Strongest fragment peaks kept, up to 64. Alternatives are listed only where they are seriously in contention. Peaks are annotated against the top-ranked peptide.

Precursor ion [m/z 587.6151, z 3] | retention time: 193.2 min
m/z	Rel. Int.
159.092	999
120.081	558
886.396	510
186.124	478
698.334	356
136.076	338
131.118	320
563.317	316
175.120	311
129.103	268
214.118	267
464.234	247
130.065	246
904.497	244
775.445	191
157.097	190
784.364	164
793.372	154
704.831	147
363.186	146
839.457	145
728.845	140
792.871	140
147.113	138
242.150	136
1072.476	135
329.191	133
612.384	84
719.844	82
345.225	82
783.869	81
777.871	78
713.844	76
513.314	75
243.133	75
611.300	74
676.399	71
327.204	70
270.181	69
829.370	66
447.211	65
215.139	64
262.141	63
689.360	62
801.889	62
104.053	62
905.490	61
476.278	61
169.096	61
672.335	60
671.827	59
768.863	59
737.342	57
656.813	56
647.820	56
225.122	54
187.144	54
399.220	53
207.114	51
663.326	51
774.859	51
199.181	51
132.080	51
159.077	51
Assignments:
104.053,Imm-M
120.081,Imm-F
129.103,y1-H2O
147.113,y1
159.092,Imm-W
186.124,a2
187.144,LT-CO internal
214.118,b2
215.139,LT internal
262.141,y2
327.204,b3
363.186,y3
447.211,y4-NH3
464.234,y4
611.300,y5
672.335,b6-NH3
689.360,b6
698.334,y6
829.370,y7
886.396,y8
1072.476,y9
Possible identities:
  NVLTNFWGMSFTTDK (99%)
PTMs: none | Molecular formula: C80H117N19O24S | Monoisotopic mass: 1759.8240 Da | Precursor mass error: -0.3 ppm | Intensity explained: 49% | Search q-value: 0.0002 | Protein: Small ribosomal subunit protein eS1 (SHCRBa_020_D23_F_270, A0A059PZ21) | Protein positions: 95-109 | Observed mass: 1759.823 Da

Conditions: The peptides come from proteins digested with trypsin. Spectra from Q Exactive.